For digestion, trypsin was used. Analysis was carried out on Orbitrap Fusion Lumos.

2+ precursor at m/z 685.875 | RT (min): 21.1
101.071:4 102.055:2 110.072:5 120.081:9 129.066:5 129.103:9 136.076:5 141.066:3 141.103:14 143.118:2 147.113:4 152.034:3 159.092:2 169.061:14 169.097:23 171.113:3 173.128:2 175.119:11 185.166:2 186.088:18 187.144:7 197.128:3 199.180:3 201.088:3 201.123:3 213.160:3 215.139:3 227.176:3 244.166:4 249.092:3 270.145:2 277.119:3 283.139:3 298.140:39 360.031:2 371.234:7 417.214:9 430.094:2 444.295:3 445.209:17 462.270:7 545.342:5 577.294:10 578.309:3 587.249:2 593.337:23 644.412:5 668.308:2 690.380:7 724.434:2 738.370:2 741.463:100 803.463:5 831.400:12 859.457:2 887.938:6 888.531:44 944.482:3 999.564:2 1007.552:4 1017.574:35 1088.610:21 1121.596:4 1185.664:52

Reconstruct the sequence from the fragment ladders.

Given a precursor m/z of 685.875 and a charge of 2+, the neutral mass equals 1369.735 Da.

Reading the y ions from the C-terminus, with water plus a proton (19.018) as the start:
y1 175.119: +156.101 = R
y? 444.295: +269.176 = a gap consistent with L/I + R
y? 545.342: +101.047 = T
y? 644.412: +99.070 = V
y? 741.463: +97.051 = P
y? 888.531: +147.068 = F
y? 1017.574: +129.043 = E
y? 1088.610: +71.036 = A
y? 1185.664: +97.054 = P
Interval from the last y ion to the full peptide (MH+): 185.08 = a gap consistent with A + N, or G + Q

b ladder, starting at 1.007 for a proton, read from the N-terminus:
b2 186.088: +185.081 = a gap consistent with A + N, or G + Q
b3 283.139: +97.051 = P

These steps get as far as (185.081 Da)PAEFPVT(269.176 Da)R, leaving the gaps open.

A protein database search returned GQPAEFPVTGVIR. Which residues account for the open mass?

Gap 185.081 -> GQ (185.080)
Gap 269.176 -> GVI (269.174)
Whole peptide: calculated 1369.735 Da, measured 1369.735.

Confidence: confident
Ions assigned: 741.463: y7 | 1185.664: y11 | 888.531: y8 | 298.140: PAE internal | 1017.574: y9 | 169.097: PA internal | 593.337: y11++ | 1088.610: y10 | 186.088: b2 | 445.209: PAEF internal | 141.103: PA-CO internal | 169.061: b2-NH3 | 175.119: y1 | 120.081: immonium F | 371.234: y7++ | 545.342: y5 | 644.412: y6 | 101.071: immonium Q | 444.295: y4 | 201.123: VT internal | 213.160: VI internal | 283.139: b3 | 201.088: AE internal | 197.128: PV internal | 277.119: EF internal | 999.564: y9-H2O | 185.166: VI-CO internal | 724.434: y7-NH3 | 173.128: VT-CO internal | 102.055: immonium E
Likely co-fragmented peptide: M(ox)TNGFLIDSISR, charge 2, m/z 685.34; its peaks: 249.092: b2 | 462.270: y4 | 577.294: y5 | 690.380: y6 | 803.463: y7 | 1007.552: y9 | 1121.596: y10